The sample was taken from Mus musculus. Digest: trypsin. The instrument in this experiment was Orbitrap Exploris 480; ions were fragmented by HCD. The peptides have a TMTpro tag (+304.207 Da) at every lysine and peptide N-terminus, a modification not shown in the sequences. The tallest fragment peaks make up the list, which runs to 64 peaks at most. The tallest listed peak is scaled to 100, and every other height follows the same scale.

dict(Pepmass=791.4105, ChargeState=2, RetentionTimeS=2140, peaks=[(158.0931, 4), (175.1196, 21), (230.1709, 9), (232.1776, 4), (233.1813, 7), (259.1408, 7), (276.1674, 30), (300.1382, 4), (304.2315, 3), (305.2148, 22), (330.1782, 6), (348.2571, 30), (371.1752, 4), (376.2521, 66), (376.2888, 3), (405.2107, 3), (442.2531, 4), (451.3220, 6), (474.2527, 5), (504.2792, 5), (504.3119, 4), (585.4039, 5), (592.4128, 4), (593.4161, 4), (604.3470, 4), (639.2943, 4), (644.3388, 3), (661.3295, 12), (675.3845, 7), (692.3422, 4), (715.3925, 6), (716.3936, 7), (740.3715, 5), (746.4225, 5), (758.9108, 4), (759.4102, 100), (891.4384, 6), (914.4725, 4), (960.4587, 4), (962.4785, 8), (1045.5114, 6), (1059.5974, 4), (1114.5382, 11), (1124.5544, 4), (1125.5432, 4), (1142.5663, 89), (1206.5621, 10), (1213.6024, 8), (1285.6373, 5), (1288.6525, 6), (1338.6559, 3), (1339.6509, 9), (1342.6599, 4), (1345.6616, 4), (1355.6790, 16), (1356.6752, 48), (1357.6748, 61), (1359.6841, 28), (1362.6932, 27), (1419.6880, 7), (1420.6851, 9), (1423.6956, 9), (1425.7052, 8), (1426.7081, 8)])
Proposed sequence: APM(ox)AAQGMVETR (more likely than not, 70%); alternatively APMAAQGM(ox)VETR (less likely, 30%)
Too few site-determining ions to place the modification firmly.
Protein: Guanine nucleotide-binding protein subunit alpha-13 (Gna13, P27601)
Labelled peaks, assuming the first: prec-CH4SO++ 759.4102; y11-CH4SO 1142.5663; b1 376.2521; a1 348.2571; y2 276.1674; whole tag 305.2148; y1 175.1196; y11 1206.5621; y9 962.4785; y2-NH3 259.1408; y8 891.4384; y10-CH4SO 1045.5114; y4 504.2792; y6 692.3422; y1-NH3 158.0931; y3 405.2107